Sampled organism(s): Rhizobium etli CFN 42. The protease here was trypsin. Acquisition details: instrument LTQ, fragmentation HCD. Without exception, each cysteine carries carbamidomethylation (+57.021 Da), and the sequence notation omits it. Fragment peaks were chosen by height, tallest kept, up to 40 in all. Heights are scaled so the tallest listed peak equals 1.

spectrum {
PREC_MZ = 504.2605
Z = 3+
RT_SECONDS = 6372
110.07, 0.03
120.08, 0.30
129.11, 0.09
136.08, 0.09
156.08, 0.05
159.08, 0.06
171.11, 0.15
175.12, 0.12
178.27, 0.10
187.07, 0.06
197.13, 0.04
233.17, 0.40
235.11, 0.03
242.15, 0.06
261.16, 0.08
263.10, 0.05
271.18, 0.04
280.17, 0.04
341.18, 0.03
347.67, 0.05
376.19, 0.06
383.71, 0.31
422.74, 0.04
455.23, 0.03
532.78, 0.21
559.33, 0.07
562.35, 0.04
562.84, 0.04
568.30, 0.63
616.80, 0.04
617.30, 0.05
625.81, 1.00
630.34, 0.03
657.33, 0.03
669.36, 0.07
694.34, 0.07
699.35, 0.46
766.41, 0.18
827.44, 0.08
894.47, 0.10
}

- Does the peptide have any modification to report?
  No modifications to list.

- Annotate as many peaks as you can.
  175.12 = y1; 559.33 = y4; 280.17 = y4^2; 422.74 = y7^2; 532.78 = y9^2; 568.30 = y10^2; 625.81 = y11^2; 699.35 = y12^2; 261.16 = b2; 376.19 = b3; 657.33 = y5-NH3; 827.44 = y7-NH3; 616.80 = y11-H2O^2; 617.30 = y11-NH3^2; 233.17 = a2; 159.08 = DA-CO internal; 171.11 = GL internal; 187.07 = DA internal; 235.11 = FD-CO internal; 263.10 = FD internal; 120.08 = imm F; 136.08 = imm Y

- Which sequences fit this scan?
  LFDAGYGLDEVRR
Confidence: high
Next best: nothing close